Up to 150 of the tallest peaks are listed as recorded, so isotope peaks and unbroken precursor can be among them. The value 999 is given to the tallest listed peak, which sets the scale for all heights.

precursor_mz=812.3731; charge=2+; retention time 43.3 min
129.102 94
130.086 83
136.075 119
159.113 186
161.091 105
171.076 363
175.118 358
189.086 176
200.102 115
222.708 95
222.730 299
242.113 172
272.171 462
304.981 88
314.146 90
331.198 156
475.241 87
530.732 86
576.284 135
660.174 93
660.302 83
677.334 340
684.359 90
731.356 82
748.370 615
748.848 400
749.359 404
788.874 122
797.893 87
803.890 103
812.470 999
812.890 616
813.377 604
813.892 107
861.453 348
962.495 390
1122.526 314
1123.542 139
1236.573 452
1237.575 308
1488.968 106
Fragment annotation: 175.118 y(1) +R, 475.241 y(3) +WN, 576.284 y(4) +T, 677.334 y(5) +T, 748.370 y(6) +A, 861.453 y(7) +L, 962.495 y(8) +T, 1122.526 y(9) +C[Carbamidomethyl], 1236.573 y(10) +N, 189.086 b(2) +TS, 660.302 y(5)-NH3, 171.076 b(2)-H2O, 242.113 b(3)-H2O, 161.091 a(2), 200.102 int AQ, 314.146 int AQN, 1237.575 y(10) 13C
Putative peptide: TSAQNC[Carbamidomethyl]TLATTWNR
How sure: 0.99
Runners-up: none
Modified residues: carbamidomethylation on C6
Elemental formula: C66H106N22O24S
Share of listed intensity explained: 44%
Bond coverage: 10 of 13
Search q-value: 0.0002
Source protein: Large ribosomal subunit protein mL37 (Mrpl37, Q921S7)
Protein's organism: Mus musculus
Precursor neutral mass: 1622.732 Da
Order not shown by the fragments: T1-S2, A3-Q4, W12-N13

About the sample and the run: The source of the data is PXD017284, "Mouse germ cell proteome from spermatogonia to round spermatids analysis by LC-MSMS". The sample derives from Mus musculus. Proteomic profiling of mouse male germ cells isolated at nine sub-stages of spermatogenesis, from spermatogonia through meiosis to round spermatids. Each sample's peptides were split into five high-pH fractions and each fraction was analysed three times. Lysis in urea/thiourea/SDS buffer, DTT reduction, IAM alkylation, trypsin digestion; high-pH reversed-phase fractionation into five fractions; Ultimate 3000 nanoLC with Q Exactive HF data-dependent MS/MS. Sample details: material: male germ cells; fraction: fraction 4. Proteolysis: trypsin. The spectra come from Q Exactive HF, and fragmentation was by HCD.